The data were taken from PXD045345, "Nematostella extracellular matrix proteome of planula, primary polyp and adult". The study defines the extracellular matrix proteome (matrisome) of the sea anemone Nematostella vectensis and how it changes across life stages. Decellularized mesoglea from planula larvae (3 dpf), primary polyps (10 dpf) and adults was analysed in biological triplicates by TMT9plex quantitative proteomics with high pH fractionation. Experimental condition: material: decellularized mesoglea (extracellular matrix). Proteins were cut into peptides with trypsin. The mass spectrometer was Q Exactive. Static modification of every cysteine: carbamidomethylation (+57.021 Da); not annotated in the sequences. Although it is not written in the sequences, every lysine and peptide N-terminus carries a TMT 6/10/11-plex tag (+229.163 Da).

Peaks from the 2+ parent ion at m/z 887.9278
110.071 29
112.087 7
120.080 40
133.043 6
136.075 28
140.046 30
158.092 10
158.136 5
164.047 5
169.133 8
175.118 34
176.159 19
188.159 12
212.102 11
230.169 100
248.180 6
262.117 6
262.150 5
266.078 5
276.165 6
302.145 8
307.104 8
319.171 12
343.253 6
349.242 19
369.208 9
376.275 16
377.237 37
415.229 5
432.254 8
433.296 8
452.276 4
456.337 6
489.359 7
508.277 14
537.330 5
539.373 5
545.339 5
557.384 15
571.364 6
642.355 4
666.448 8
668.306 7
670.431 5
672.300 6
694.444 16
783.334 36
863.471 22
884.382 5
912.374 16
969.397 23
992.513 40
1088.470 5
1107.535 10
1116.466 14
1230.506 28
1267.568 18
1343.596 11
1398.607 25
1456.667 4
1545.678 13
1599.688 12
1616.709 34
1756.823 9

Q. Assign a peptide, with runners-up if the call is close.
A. FMCDEGFNLIGSR
Match confidence: very high

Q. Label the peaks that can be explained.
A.
112.087	immonium R-17
120.080	immonium F
133.043	immonium C(cam)
158.092	y1-17
175.118	y1
230.169	cleaved tag
262.117	int FN
262.150	y2
302.145	y3-17
319.171	y3
349.242	a1
377.237	b1
415.229	y4-17
432.254	y4
508.277	b2
545.339	y5
642.355	y6-17
668.306	b3
783.334	b4
863.471	y8
884.382	a5
912.374	b5
969.397	b6
992.513	y9
1088.470	a7
1107.535	y10
1116.466	b7
1230.506	b8
1267.568	y11
1343.596	b9
1398.607	y12
1456.667	b10